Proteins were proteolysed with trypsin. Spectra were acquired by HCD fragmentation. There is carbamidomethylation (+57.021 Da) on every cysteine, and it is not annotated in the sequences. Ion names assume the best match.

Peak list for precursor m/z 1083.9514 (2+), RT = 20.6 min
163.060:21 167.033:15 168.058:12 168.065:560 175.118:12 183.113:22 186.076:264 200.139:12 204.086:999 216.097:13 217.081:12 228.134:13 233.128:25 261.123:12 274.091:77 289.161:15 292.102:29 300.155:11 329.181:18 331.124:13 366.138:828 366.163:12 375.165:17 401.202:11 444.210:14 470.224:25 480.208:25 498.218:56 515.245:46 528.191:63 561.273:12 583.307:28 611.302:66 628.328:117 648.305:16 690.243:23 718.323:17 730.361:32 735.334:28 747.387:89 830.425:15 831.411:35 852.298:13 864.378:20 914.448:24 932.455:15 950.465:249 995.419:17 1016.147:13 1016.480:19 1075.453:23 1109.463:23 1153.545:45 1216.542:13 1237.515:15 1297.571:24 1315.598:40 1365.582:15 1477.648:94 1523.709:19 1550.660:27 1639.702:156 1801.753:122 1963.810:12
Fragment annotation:
175.118  y1 +R
289.161  y3 +GG
561.273  y6 +GSQ
648.305  y7 +S
735.334  y8 +S
864.378  y9 +E
995.419  y10 +M
498.218  y10++
1109.463  y11 +N
1237.515  y12 +Q
1365.582  y13 +Q
1550.660  y15 +GQ
261.123  b2 +PY
375.165  b3 +N
233.128  a2
1075.453  precursor-NH3++
Assignment: PYNNQGQQQNMESSGSQGGR
How sure: 0.90
Calculated monoisotopic mass: 2165.9145 Da
Error: -12.1 ppm
Matched intensity: 7%
Backbone bonds with an ion: 13 of 19
Measured neutral mass: 2165.888 Da
Termini: one end was not made by the enzyme